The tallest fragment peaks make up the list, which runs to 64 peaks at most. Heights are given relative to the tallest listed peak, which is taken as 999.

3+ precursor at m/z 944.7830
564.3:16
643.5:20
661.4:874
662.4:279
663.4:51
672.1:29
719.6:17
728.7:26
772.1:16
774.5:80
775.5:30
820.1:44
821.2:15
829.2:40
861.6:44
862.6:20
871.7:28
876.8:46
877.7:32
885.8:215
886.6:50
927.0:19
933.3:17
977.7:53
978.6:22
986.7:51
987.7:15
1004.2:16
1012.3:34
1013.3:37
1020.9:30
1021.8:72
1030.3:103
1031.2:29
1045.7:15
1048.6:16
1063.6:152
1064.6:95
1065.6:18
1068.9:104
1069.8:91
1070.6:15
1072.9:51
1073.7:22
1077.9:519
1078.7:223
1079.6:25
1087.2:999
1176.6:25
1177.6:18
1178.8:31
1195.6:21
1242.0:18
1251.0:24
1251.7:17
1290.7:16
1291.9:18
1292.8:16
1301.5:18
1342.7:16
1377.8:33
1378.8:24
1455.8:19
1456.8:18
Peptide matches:
1. SPDSHPADGIAFFISNIDSSIPSGSTGR - 0.99
Elemental formula: C122H186N34O44; Cleavages seen: 9 of 27; Order not shown by the fragments: S1-F12, S15-N16, D18-S19, P22-S23, G24-R28
Interpreted peaks: y7 (661.4) | y7 iso1 (662.4) | b13^2+ (672.1) | b14^2+ (728.7) | y8 (774.5) | y8 iso1 (775.5) | b16^2+ (829.2) | y9 (861.6) | y9 iso1 (862.6) | b17^2+ (885.8) | b19^2+ (986.7) | b20^2+ (1030.3) | y11 (1063.6) | y11 iso1 (1064.6) | b21-H2O^2+ (1077.9) | y12 (1176.6) | b23^2+ (1178.8) | b12 (1195.6) | y14 (1377.8) | y14 iso1 (1378.8) | b14 (1455.8) | b14 iso1 (1456.8)

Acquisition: Recorded for this sample: organism: Mus musculus; material: cerebral cortex; time: adult; extract: N-glycopeptides (HILIC and multi-lectin enrichment, PNGase F deglycosylated); fraction: 11. Protein cleavage by trypsin. Instrument and fragmentation method: Orbitrap Fusion Lumos, CID. Expect fragment mass errors of up to 0.5 m/z.